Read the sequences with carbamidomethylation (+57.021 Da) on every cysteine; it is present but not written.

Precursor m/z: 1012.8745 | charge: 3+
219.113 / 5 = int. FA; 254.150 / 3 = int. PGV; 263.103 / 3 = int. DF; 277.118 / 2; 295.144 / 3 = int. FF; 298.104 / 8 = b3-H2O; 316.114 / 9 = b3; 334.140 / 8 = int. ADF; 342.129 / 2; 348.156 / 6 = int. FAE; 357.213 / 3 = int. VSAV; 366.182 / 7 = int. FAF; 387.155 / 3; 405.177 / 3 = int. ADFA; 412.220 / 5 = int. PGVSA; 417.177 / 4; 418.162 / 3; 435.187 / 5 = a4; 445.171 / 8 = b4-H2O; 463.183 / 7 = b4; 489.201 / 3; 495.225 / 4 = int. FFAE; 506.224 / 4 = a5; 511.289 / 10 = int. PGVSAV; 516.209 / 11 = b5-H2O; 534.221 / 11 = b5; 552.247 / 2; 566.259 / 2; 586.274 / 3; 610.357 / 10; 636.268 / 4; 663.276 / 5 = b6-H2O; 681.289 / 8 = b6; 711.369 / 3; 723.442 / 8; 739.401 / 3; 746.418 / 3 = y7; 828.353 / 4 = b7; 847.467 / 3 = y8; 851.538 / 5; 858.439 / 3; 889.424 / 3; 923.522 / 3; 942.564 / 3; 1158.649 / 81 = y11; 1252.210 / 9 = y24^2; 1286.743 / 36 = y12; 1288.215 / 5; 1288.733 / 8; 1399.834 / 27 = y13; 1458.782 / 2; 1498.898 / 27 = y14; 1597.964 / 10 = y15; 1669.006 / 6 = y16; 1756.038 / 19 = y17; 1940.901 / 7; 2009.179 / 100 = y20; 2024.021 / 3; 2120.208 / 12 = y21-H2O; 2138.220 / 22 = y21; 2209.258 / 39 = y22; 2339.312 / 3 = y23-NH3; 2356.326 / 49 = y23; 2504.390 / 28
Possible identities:
- EADFAFFAEPGVSAVVIKPTLTGSLNTVR (0.99)
Mods: none
Formula: C139H218N34O42
Calculated monoisotopic mass: 3035.5968 Da
Error: +1.6 ppm
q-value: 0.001
Source protein: o-succinylbenzoate synthase (menC, A0A7H8UI30)
Organism: Enterobacter cloacae

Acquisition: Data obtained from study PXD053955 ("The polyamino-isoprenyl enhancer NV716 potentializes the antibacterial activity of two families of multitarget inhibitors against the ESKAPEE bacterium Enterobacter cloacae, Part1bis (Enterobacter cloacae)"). The sample was obtained from Enterobacter cloacae. Sample details: strain: ATCC 23355; material: cell lysate; extract: streptavidin enrichment of click-labelled proteins. The proteins underwent trypsin digestion. Data were collected on Q Exactive Plus. These are deconvoluted peaks, so an ion of higher charge, the precursor included, can appear at its 1+ m/z.